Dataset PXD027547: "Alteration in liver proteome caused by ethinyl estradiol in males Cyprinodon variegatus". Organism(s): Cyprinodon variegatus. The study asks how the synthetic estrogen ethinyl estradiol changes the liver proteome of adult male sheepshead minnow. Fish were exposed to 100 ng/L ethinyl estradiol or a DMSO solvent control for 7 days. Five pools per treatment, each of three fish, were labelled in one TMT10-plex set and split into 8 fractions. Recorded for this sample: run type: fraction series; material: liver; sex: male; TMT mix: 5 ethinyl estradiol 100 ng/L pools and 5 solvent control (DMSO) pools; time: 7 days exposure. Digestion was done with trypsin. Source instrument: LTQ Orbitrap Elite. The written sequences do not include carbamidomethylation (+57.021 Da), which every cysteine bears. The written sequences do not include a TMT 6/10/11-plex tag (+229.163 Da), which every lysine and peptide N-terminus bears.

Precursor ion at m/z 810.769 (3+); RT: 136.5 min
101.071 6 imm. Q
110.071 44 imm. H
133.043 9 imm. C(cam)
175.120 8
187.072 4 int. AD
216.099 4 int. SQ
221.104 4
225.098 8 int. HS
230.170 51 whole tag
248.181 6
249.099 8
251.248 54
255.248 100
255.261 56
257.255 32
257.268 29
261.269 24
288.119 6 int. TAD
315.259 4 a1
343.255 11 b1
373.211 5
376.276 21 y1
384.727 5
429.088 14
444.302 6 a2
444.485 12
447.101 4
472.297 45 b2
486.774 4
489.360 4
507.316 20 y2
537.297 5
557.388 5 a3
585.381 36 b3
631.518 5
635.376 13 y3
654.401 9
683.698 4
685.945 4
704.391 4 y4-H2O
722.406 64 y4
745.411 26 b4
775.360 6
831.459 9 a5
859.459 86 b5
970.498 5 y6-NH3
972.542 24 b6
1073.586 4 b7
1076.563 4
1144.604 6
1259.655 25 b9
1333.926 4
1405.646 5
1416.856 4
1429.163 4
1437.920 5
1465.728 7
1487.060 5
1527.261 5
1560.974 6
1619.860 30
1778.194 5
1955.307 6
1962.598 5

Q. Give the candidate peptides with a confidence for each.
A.
#1 LEICNLTADALQHSQMK | 99%

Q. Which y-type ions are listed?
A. y1, y2, y3 and y4.

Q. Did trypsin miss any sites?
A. Zero missed sites.